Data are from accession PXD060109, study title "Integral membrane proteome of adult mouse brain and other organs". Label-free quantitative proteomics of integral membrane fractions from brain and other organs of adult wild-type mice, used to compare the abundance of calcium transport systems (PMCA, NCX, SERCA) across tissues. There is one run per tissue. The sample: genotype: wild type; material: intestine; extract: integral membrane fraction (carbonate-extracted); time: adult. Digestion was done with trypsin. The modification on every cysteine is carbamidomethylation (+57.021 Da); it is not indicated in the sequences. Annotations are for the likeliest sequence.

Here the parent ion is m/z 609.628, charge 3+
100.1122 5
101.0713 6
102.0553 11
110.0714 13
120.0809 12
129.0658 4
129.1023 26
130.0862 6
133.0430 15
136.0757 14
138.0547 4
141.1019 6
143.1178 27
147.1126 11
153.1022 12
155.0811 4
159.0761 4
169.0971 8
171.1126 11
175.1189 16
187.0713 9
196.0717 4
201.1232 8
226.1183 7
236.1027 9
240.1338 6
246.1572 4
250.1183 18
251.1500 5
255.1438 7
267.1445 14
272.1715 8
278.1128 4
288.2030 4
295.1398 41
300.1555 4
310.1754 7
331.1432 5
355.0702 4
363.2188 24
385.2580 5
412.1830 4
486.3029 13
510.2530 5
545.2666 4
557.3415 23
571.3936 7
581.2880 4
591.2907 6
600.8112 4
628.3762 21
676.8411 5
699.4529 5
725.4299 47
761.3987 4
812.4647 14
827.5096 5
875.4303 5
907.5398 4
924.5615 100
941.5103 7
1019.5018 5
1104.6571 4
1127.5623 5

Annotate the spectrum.
102.0553 imm(E), 133.0430 imm(C(cam)), 143.1178 a2, 153.1022 b2-H2O, 171.1126 b2, 175.1189 y1, 226.1183 PGA internal, 240.1338 PAA internal, 255.1438 y2-NH3, 272.1715 y2, 331.1432 b3, 363.2188 y7²⁺, 385.2580 y3, 412.1830 PGAGE internal, 486.3029 y4, 557.3415 y5, 591.2907 y12-NH3²⁺, 628.3762 y6, 676.8411 y14²⁺, 725.4299 y7, 812.4647 y8, 941.5103 y9, 1127.5623 y11

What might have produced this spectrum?
GLCSGPGAGEESPAATLPR - firm, 99%